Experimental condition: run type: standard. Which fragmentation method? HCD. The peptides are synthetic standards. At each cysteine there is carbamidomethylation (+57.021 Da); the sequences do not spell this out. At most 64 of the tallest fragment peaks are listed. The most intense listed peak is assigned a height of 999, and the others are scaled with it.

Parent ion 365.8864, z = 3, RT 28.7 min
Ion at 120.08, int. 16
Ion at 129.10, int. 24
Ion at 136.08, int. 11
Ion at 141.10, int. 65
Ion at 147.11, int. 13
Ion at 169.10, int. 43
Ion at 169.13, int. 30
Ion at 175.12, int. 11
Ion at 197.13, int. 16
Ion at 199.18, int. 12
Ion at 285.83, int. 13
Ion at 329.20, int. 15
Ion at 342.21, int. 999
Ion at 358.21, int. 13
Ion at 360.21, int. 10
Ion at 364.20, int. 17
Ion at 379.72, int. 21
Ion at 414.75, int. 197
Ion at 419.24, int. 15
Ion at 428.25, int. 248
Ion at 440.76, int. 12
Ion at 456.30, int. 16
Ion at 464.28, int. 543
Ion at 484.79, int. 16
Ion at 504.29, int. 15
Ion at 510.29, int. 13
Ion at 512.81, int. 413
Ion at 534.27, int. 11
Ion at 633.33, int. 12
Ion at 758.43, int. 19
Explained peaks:
mz,ion
175.12,y1
329.20,y3
358.21,y6++
414.75,y7++
464.28,y8++
512.81,y9++
342.21,y9+++
169.10,b2
504.29,y9-NH3++
141.10,a2
360.21,precursor-NH3+++
169.13,int. PV-CO
197.13,int. PV
Top hit: APVLRVMGPR
Conf.: 0.99
Alternative assignments: -
Elemental formula: C48H86N16O11S; Bond coverage: 6 of 9; Stretches of unproven order: R5-M7, G8-P9